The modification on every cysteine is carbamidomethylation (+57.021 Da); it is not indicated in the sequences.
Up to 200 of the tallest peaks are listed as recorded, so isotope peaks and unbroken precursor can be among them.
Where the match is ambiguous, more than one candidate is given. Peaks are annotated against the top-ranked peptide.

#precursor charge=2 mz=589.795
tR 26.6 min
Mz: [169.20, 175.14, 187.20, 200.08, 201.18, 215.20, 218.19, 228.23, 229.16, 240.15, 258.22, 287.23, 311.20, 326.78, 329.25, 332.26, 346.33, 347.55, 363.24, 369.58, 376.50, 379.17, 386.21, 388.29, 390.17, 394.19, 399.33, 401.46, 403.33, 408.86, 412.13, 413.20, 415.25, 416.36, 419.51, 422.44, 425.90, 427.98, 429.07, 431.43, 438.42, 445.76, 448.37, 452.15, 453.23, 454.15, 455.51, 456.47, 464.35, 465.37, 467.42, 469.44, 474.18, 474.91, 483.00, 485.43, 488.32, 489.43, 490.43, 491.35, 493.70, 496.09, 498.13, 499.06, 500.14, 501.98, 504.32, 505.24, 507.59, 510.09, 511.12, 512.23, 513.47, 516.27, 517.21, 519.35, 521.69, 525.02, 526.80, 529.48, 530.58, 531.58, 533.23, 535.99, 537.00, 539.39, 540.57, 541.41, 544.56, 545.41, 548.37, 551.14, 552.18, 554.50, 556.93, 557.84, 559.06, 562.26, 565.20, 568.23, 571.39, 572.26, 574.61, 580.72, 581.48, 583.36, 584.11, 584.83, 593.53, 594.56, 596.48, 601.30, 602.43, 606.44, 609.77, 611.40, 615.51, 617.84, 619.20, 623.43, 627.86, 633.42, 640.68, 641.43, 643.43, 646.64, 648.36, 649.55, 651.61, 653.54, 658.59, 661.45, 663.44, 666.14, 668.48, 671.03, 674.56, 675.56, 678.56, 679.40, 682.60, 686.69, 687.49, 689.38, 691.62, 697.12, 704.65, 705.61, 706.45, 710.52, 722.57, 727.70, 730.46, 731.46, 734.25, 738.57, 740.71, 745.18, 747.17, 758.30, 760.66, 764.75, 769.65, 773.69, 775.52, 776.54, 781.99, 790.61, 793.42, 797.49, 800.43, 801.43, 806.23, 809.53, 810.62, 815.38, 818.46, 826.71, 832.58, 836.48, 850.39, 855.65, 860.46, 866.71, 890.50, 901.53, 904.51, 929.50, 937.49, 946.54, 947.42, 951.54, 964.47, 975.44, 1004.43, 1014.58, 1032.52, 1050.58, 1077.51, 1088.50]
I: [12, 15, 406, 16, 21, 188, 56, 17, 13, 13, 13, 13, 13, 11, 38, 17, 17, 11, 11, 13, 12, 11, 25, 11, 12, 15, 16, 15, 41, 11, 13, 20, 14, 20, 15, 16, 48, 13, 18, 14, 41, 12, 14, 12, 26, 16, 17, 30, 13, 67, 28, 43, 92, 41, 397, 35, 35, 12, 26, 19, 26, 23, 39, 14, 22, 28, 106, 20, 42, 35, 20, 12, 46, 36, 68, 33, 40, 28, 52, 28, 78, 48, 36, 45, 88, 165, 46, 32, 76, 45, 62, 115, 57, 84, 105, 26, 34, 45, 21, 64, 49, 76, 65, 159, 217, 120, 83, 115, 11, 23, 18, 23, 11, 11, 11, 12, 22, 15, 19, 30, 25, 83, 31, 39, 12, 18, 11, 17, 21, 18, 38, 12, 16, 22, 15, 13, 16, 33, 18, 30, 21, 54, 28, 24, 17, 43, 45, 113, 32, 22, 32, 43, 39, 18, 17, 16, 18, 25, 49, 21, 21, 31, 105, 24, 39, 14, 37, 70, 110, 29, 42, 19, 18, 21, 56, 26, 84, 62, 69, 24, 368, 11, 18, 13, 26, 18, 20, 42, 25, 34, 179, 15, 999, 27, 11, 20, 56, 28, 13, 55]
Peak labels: 218.19 = y2+ +AK | 403.33 = y4+ +GK | 504.32 = y5+ +T | 633.42 = y6+ +E | 793.42 = y7+ +C | 850.39 = y8+ +G | 964.47 = y9+ +N | 483.00 = y9++ | 539.39 = y10++ +L | 215.20 = b2+ +TL | 386.21 = b4+ +NG | 1032.52 = b10+ | 201.18 = y2-NH3+ | 947.42 = y9-NH3+ | 758.30 = b7-H2O+ | 815.38 = b8-H2O+ | 1014.58 = b10-H2O+ | 187.20 = a2+ | 580.72 = prec-H2O++ | 505.24 = y5+ M+1
Best hit: TLNGCETGKAK
ID confidence: confident, 99%
Share of listed intensity explained: 37%; Cleavages seen: 9 of 10; Protein: ADP-ribose glycohydrolase MACROD1 isoform X1 (MACROD1, A0ABM5F3R2); Residues: 191-201; Protein's organism: Pogona vitticeps; Precursor neutral mass: 1177.575 Da

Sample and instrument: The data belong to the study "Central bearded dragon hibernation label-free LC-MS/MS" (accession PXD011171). The sample was sourced from Pogona vitticeps. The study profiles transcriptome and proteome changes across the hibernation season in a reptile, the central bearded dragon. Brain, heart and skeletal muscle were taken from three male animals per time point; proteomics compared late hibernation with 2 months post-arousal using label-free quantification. Proteins were subjected to digestion with trypsin. Analysis was carried out on Orbitrap Fusion Lumos. Fragment masses are of low resolution, good to about 0.5 m/z.